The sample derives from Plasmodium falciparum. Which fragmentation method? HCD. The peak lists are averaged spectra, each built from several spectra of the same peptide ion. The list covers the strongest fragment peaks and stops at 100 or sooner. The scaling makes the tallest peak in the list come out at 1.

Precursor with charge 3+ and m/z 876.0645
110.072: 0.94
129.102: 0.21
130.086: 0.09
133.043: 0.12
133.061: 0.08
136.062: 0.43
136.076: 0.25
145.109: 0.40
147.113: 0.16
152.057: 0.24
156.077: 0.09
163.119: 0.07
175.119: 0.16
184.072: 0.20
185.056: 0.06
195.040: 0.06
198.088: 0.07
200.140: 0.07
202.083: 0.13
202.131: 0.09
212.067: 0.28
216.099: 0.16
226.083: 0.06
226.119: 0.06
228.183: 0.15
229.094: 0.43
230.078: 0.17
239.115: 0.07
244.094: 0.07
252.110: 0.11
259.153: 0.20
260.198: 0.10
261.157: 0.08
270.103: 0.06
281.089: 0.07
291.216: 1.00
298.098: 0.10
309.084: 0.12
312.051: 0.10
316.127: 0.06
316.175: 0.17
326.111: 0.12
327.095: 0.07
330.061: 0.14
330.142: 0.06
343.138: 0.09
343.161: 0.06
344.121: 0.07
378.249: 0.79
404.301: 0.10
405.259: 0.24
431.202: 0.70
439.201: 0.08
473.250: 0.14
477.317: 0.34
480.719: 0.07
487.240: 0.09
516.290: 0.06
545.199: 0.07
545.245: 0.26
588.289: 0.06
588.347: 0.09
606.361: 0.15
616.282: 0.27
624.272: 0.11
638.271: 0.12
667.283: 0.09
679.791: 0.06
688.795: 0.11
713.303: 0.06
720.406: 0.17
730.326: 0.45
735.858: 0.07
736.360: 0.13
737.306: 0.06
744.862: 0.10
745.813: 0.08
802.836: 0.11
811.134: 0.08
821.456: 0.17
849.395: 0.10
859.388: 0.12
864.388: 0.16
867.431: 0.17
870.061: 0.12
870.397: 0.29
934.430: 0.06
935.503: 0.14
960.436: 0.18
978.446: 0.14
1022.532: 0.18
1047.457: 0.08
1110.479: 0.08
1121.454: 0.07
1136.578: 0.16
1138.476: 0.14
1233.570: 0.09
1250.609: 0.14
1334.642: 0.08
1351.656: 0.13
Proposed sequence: [iTRAQ4plex]-GNDNANFTC[Carbamidomethyl]HTNNSNTNEVSK[iTRAQ4plex]
Certainty: 99%
Elemental formula: C99[13C]6H164N34[15N]2O41S; Calculated mass: 2625.1717 Da; Bonds covered: 19 of 20; Residues the ladder does not order: F7-T8
Interpreted peaks: [(110.072, "immonium H"), (133.043, "immonium C(cam)"), (145.109, "whole tag"), (184.072, "internal-NS-H2O"), (198.088, "internal-TN-H2O"), (202.083, "internal-NS"), (202.131, "b1"), (216.099, "internal-TN"), (226.083, "internal-NE-H2O"), (229.094, "internal-NN"), (230.078, "internal-ND"), (239.115, "internal-HT"), (244.094, "internal-NE"), (270.103, "internal-C[Carbamidomethyl]H-CO"), (291.216, "y1"), (298.098, "internal-C[Carbamidomethyl]H"), (316.127, "internal-NNS"), (316.175, "b2"), (330.142, "internal-TNN"), (343.161, "internal-NEV"), (344.121, "internal-NDN"), (378.249, "y2"), (431.202, "b3"), (477.317, "y3"), (545.245, "b4"), (588.289, "a5"), (588.347, "y4-H2O"), (606.361, "y4"), (616.282, "b5"), (638.271, "b10++"), (679.791, "b11-H2O++"), (688.795, "b11++"), (713.303, "b6-NH3"), (720.406, "y5"), (730.326, "b6"), (735.858, "y12-H2O++"), (736.360, "y12-NH3++"), (737.306, "b12-NH3++"), (744.862, "y12++"), (745.813, "b12++"), (802.836, "b13++"), (821.456, "y6"), (859.388, "b7-H2O"), (870.061, "prec-H2O+++"), (870.397, "prec-NH3+++"), (935.503, "y7"), (960.436, "b8-H2O"), (978.446, "b8"), (1022.532, "y8"), (1110.479, "a9"), (1121.454, "b9-NH3"), (1136.578, "y9"), (1138.476, "b9"), (1250.609, "y10"), (1334.642, "y11-NH3"), (1351.656, "y11")]